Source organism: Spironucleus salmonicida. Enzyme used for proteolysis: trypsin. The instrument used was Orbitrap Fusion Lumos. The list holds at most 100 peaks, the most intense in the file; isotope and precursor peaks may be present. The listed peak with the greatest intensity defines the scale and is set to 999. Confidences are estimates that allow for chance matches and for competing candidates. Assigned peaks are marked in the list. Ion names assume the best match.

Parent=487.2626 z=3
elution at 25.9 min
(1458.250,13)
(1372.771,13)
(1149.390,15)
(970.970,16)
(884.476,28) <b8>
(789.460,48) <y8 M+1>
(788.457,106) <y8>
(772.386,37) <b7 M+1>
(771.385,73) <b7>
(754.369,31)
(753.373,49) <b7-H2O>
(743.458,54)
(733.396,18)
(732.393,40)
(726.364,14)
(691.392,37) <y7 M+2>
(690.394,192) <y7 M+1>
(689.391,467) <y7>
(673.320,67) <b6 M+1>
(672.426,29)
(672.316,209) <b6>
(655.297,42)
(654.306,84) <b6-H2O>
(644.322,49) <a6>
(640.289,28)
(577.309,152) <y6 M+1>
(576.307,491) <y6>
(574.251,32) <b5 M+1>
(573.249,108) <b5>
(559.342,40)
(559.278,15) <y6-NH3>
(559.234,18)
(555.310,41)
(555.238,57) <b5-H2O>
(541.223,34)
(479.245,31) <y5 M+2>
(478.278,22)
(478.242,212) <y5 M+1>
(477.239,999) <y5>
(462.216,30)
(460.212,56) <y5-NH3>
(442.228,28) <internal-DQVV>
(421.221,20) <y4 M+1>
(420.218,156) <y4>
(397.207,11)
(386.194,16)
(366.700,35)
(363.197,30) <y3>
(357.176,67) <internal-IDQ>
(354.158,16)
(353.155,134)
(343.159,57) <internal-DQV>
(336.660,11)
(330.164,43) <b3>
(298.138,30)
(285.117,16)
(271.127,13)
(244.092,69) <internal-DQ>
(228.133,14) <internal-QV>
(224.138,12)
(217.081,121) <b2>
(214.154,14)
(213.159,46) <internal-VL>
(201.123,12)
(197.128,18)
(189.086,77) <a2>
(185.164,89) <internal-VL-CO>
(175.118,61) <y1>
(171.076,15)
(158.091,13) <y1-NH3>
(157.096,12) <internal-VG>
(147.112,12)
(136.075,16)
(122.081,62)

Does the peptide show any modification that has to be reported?
No.

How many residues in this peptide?
A total of 14 residues.

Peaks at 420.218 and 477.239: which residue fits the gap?
The peaks are 57.021 apart, matching glycine (G) with residue mass 57.021.

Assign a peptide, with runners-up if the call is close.
SEIDQVVLVGGSTR
ID confidence: confident, 99%

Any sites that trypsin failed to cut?
It has none.

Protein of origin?
Cytosolic HSP70 (SS50377_14414, V6LYF2), residues 332 to 345; number of other genes with the same peptide: 2.

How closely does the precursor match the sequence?
Error in ppm: -1.3 (calculated m/z 487.2632).

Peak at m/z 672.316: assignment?
The ion at m/z 672.316 is b6, corresponding to the first 6 residues (SEIDQV), charge 1+.